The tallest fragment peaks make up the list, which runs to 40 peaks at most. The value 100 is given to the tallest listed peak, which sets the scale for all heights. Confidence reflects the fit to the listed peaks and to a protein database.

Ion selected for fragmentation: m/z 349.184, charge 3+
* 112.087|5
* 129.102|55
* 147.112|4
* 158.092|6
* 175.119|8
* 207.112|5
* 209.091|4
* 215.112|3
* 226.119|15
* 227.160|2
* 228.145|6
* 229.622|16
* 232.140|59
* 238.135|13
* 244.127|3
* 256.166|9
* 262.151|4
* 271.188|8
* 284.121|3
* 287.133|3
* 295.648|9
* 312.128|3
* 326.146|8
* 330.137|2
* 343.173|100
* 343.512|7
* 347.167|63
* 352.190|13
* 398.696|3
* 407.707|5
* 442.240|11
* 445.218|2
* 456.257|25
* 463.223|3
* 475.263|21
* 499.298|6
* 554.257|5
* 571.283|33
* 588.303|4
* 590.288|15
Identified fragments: 175.119 [y1 +R] | 232.140 [y2 +G] | 347.167 [y3 +D] | 475.263 [y4 +K] | 238.135 [y4^2] | 590.288 [y5 +D] | 295.648 [y5^2] | 352.190 [y6^2 +L] | 445.218 [y8^2 +AD] | 228.145 [b2 +RA] | 343.173 [b3 +D] | 456.257 [b4 +L] | 571.283 [b5 +D] | 407.707 [b7^2 +KD] | 158.092 [y1-NH3] | 215.112 [y2-NH3] | 330.137 [y3-NH3] | 229.622 [y4-NH3^2] | 287.133 [y5-NH3^2] | 326.146 [b3-NH3] | 554.257 [b5-NH3] | 398.696 [b7-H2O^2] | 343.512 [parent-NH3^3] | 244.127 [internal DK] | 112.087 [immonium R-NH3]
Shortlist:
* RADLDKDGR | almost certain, 99%
Chemical formula: C41H72N16O16
Calculated monoisotopic mass: 1044.5312 Da
Intensity explained: 76%
Observed mass: 1044.530 Da
Order not shown by the fragments: none

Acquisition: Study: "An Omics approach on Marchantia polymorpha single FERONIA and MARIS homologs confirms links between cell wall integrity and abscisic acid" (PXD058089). organism=Marchantia polymorpha. Sample details: run type: fraction series; material: thallus with rhizoids; pooled conditions: Tak-1, Tak-2, Mpfer-1, Mpmri-1; extract: strong cation exchange fractionation; fraction: SCX fraction 8. Enzyme used for proteolysis: trypsin. Setup: Q Exactive Plus, HCD.